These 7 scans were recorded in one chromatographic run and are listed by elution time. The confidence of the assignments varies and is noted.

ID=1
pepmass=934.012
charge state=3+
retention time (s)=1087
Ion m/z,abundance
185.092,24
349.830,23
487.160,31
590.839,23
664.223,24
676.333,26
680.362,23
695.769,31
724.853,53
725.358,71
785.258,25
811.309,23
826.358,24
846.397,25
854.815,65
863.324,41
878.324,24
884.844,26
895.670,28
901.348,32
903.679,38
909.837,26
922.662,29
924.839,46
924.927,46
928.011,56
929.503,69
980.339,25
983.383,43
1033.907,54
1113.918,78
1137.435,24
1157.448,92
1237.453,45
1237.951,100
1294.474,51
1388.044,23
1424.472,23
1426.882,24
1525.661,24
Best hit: DPNC(cam)SC(cam)TTGVSC(cam)AC(cam)TGSC(cam)TC(cam)KEC(cam)K
Reliability: 0.90
Observed mass: 2799.014 Da
Labelled peaks: 185.092: a2 | 487.160: b4 | 695.769: y11^2 | 854.815: y14^2 | 863.324: y22^3 | 895.670: y23^3 | 928.011: p-H2O^3 | 983.383: y17^2 | 1033.907: y18^2 | 1113.918: y19^2 | 1157.448: y20^2 | 1237.453: y21^2 | 1237.951: y21^2+i | 1294.474: y22^2

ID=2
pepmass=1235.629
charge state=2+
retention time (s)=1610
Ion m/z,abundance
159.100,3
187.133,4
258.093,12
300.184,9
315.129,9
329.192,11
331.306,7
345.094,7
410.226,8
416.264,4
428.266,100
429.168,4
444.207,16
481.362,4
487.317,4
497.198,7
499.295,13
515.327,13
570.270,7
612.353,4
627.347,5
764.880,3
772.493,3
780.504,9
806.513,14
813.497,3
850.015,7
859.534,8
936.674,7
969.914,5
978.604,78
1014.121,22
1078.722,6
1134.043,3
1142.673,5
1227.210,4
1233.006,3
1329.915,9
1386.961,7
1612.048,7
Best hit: SVQEAPC(cam)SPQGPPAQRPALAPPSK
Reliability: 0.60
Observed mass: 2469.243 Da
Labelled peaks: 444.207: b4 | 499.295: y5 | 1134.043: y22-NH3^2

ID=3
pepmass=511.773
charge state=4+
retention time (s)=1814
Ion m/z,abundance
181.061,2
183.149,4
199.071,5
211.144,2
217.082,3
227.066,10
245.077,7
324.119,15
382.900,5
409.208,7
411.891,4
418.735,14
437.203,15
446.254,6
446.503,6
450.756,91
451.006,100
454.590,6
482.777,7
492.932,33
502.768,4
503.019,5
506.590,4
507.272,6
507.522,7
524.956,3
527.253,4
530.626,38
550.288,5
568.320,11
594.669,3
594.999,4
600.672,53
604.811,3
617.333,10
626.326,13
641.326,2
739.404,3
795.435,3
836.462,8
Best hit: EDPLLDKPTAQPIVQDHK
Reliability: 0.99
Observed mass: 2043.063 Da
Labelled peaks: 183.149: int PL-CO | 211.144: int PL | 217.082: a2 | 227.066: b2-H2O | 245.077: b2 | 324.119: b3-H2O | 411.891: y11^3 | 418.735: y7^2 | 437.203: b4-H2O | 450.756: y16^4 | 451.006: y16^4+i | 454.590: y12^3 | 492.932: y13^3 | 507.272: p-H2O^4 | 507.522: p-H2O^4+i | 527.253: y4 | 530.626: y14^3 | 550.288: b5-H2O | 568.320: y15^3 | 600.672: y16^3 | 604.811: b11^2 | 617.333: y11^2 | 626.326: y5 | 739.404: y6 | 795.435: y14^2 | 836.462: y7

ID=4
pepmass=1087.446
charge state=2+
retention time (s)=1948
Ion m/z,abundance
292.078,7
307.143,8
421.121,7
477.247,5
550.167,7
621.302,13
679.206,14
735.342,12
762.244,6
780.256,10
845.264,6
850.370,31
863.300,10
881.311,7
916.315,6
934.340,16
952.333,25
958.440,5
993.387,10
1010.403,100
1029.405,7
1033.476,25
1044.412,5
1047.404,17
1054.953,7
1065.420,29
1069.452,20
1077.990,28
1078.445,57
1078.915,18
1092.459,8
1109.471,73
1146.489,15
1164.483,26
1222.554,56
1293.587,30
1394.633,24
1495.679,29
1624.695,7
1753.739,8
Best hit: MC(cam)EEETTALVC(cam)DNGSGLC(cam)K
Reliability: 0.99
Observed mass: 2172.877 Da
Labelled peaks: 292.078: b2 | 307.143: y2 | 421.121: b3 | 477.247: y4 | 550.167: b4 | 621.302: y6 | 679.206: b5 | 735.342: y7 | 762.244: b6-H2O | 780.256: b6 | 850.370: y8 | 863.300: b7-H2O | 881.311: b7 | 952.333: b8 | 993.387: y9-NH3 | 1010.403: y9 | 1047.404: b9-H2O | 1065.420: b9 | 1078.445: p-H2O^2 | 1109.471: y10 | 1146.489: b10-H2O | 1164.483: b10 | 1222.554: y11 | 1293.587: y12 | 1394.633: y13 | 1495.679: y14

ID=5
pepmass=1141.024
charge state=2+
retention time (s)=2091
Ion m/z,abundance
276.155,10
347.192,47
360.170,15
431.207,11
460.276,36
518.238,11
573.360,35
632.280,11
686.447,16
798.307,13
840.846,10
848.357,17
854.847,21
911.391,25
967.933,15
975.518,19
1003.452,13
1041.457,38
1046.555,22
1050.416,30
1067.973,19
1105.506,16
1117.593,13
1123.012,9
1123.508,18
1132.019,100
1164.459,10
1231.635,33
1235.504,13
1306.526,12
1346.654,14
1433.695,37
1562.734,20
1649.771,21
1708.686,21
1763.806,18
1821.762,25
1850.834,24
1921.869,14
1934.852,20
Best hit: AKC(cam)ASNSESDNAAC(cam)EILLAEK
Reliability: 0.99
Observed mass: 2280.033 Da
Labelled peaks: 276.155: y2 | 347.192: y3 | 360.170: b3 | 431.207: b4 | 460.276: y4 | 518.238: b5 | 573.360: y5 | 632.280: b6 | 686.447: y6 | 798.307: b15^2 | 848.357: b8 | 854.847: b16^2 | 911.391: b17^2 | 967.933: b18^2 | 975.518: y8 | 1003.452: b19^2 | 1041.457: y19^2 | 1046.555: y9 | 1050.416: b10 | 1067.973: b20^2 | 1105.506: y20^2 | 1117.593: y10 | 1132.019: p-H2O^2 | 1164.459: b11 | 1231.635: y11 | 1235.504: b12 | 1306.526: b13 | 1346.654: y12 | 1433.695: y13 | 1562.734: y14 | 1649.771: y15 | 1708.686: b16 | 1763.806: y16 | 1821.762: b17 | 1850.834: y17 | 1921.869: y18 | 1934.852: b18

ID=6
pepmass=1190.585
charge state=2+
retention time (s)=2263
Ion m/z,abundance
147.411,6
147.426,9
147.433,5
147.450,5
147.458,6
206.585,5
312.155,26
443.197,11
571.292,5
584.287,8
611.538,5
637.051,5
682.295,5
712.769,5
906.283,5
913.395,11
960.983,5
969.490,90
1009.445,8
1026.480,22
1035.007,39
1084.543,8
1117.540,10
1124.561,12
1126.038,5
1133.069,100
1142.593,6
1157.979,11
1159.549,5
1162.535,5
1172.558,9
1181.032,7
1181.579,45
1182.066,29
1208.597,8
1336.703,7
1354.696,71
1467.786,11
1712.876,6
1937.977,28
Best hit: DPVMPQNMIPLEDSNSHSLKK
Reliability: 0.90
Observed mass: 2379.155 Da
Labelled peaks: 312.155: b3 | 443.197: b4 | 584.287: int PQNMI | 913.395: b8 | 960.983: y17-NH3^2 | 969.490: y17^2 | 1009.445: b9-NH3 | 1026.480: b9 | 1035.007: y18^2 | 1084.543: y19^2 | 1117.540: b20^2 | 1124.561: y20-NH3^2 | 1133.069: y20^2 | 1181.579: p-H2O^2 | 1182.066: p-NH3^2 | 1336.703: y12-H2O | 1354.696: y12 | 1467.786: y13 | 1712.876: y15 | 1937.977: y17

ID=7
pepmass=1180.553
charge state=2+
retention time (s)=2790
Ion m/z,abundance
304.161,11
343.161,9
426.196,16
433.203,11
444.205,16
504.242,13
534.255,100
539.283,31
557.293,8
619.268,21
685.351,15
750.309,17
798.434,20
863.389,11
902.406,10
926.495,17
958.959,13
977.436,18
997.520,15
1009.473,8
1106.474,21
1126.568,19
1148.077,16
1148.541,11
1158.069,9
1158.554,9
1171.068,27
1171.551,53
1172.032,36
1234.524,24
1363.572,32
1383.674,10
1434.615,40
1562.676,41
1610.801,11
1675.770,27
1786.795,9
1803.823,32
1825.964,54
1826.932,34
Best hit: NDLTIQLQAEQENLMDAEER
Reliability: 0.99
Observed mass: 2359.091 Da
Labelled peaks: 304.161: y2 | 343.161: b3 | 426.196: b4-H2O | 433.203: y3 | 444.205: b4 | 504.242: y4 | 539.283: b5-H2O | 557.293: b5 | 619.268: y5 | 685.351: b6 | 750.309: y6 | 798.434: b7 | 863.389: y7 | 902.406: y15^2 | 926.495: b8 | 958.959: y16^2 | 977.436: y8 | 997.520: b9 | 1009.473: y17^2 | 1106.474: y9 | 1126.568: b10 | 1171.551: p-H2O^2 | 1172.032: p-NH3^2 | 1234.524: y10 | 1363.572: y11 | 1383.674: b12 | 1434.615: y12 | 1562.676: y13 | 1610.801: b14 | 1675.770: y14 | 1786.795: y15-NH3 | 1803.823: y15

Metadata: Conditions of this sample: run type: standard. The fragments were produced by HCD. Sample: chemically synthesised peptides.